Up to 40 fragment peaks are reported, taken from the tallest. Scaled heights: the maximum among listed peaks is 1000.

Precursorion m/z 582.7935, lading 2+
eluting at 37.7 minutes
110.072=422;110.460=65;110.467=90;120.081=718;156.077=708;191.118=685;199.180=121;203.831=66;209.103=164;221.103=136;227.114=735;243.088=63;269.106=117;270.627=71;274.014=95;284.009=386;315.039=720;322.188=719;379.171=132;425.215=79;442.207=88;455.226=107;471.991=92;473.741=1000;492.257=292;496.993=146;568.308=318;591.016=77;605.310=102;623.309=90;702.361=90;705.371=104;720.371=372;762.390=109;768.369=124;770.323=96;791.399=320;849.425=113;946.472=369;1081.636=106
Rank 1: AFPSGHLLDAH
Probability correct: 0.99
Molecular formula: C53H77N15O15
Theoretical neutral mass: 1163.5724 Da
Mass error: +0.1 ppm
Intensity explained: 59%
Backbone bonds with an ion: 8 of 10
Source protein: Zinc finger protein 511 (ZNF511, Q8NB15)
Taxon: Homo sapiens
Order taken from the database: A1-F2, L8-D9
Ions assigned:
y9^2: 473.74
y2: 227.11
immonium F: 120.08
y1: 156.08
a2: 191.12
immonium H: 110.07
y9: 946.47
y5: 568.31
internal PSGHL: 492.26
y2-18: 209.10
internal PSGH: 379.17
y8: 849.43
y7: 762.39
y4: 455.23
y6: 705.37
b5-18: 442.21
y8^2: 425.22

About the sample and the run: The sample analysed here came from Homo sapiens. Spectra were acquired by HCD fragmentation.